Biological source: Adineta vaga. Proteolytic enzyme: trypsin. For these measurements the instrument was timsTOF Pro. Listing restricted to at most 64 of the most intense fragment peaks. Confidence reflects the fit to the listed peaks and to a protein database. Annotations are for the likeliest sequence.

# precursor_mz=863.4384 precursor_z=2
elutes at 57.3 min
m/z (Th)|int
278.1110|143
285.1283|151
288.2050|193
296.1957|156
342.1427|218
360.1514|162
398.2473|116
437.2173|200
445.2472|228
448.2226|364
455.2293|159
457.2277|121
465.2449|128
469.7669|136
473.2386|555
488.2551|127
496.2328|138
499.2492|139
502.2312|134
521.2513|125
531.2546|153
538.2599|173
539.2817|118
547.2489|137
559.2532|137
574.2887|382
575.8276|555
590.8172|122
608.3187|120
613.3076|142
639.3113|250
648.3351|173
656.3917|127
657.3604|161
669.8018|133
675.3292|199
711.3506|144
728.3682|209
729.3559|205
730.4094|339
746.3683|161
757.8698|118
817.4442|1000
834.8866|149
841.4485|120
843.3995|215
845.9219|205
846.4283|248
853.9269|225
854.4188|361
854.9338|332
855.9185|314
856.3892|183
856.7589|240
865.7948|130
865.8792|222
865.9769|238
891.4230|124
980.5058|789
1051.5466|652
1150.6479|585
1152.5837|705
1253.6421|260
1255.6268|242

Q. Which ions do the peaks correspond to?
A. 288.2050: y2+; 730.4094: y6+; 817.4442: y7+; 980.5058: y8+; 1051.5466: y9+; 1152.5837: y10+; 1253.6421: y11+; 360.1514: b5+; 473.2386: b6+; 574.2887: b7+; 675.3292: b8+; 746.3683: b9+; 342.1427: b5-H2O+; 455.2293: b6-H2O+; 728.3682: b9-H2O+; 891.4230: b10-H2O+; 854.9338: p-NH3++

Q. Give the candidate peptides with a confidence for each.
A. TGGSGLTTAYSDDVILR - high

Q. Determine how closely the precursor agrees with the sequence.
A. Error +2.4 ppm vs. calculated m/z 863.4363.

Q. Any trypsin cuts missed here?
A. Missed cleavages: none.

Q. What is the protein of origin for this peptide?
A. Beta-galactosidase (B3G4G0), residues 306 to 322; the same sequence is also encoded elsewhere (other genes: 1).

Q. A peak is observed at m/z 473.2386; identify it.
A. m/z 473.2386 represents b6+, namely the first 6 residues (TGGSGL), charge 1+.